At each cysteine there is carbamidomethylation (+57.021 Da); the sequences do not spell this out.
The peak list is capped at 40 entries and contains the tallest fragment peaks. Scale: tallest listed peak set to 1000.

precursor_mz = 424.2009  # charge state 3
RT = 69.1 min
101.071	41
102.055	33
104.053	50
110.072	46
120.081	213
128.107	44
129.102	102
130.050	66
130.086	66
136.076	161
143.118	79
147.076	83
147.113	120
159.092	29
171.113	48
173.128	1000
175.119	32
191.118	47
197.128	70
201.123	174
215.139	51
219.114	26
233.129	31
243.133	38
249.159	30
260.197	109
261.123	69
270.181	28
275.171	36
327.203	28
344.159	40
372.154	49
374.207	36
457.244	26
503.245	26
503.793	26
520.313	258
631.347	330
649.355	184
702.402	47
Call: ELMFHEVHQT
Confidence: weak
Could also be: -
Peak identities:
b2+ 243.133
a1+ 102.055
a2+ 215.139
imm Q 101.071
imm M 104.053
imm H 110.072
imm F 120.081

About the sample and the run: organism=Homo sapiens. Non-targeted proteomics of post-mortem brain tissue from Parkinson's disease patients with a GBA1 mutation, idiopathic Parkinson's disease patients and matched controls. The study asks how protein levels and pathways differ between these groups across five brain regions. Sample details: material: brain tissue; clinical group: idiopathic Parkinson's disease. Proteins were digested with trypsin. The fragmentation method was HCD, and the measurements were made on Q Exactive HF.